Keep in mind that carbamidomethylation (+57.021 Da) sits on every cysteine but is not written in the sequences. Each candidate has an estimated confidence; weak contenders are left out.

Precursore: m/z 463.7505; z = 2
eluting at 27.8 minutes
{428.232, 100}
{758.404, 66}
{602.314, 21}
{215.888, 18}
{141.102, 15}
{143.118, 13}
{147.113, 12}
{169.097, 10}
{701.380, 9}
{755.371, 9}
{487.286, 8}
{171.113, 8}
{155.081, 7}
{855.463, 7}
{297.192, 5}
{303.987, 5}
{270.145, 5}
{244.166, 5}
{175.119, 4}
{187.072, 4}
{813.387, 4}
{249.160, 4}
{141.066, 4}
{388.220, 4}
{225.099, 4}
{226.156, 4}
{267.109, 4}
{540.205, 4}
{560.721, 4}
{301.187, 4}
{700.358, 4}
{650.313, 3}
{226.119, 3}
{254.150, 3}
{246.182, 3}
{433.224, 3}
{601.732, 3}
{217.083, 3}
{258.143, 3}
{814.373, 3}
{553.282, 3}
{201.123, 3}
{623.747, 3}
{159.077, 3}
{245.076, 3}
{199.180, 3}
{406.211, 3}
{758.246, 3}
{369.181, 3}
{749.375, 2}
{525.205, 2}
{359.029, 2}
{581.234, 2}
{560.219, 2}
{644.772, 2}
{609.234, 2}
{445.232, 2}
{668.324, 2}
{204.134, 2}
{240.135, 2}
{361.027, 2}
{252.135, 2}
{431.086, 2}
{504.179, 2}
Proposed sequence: APGVDVSGPK
ID confidence: firm
Not ruled out: none close
Elemental formula: C40H67N11O14 | Precursor error: -0.5 ppm | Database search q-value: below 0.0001 | Protein: AHNAK nucleoprotein (AHNAK, A0A3Q1NE82)
Ion assignments:
a_2	141.102
y_1	147.113
int(PG)	155.081
b_2	169.097
b_3	226.119
y_2-H2O	226.156
y_2	244.166
int(PGV)	254.150
y_3	301.187
y_4	388.220
y_9(2+)	428.232
y_5	487.286
y_6	602.314
y_7	701.380
y_8	758.404
y_9	855.463

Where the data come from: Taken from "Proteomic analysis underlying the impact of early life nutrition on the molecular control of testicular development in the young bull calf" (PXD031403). Derived from Bos taurus. Sample details: material: testes parenchyma. The peptides come from proteins digested with trypsin. Instrument = Q Exactive; fragmentation = HCD.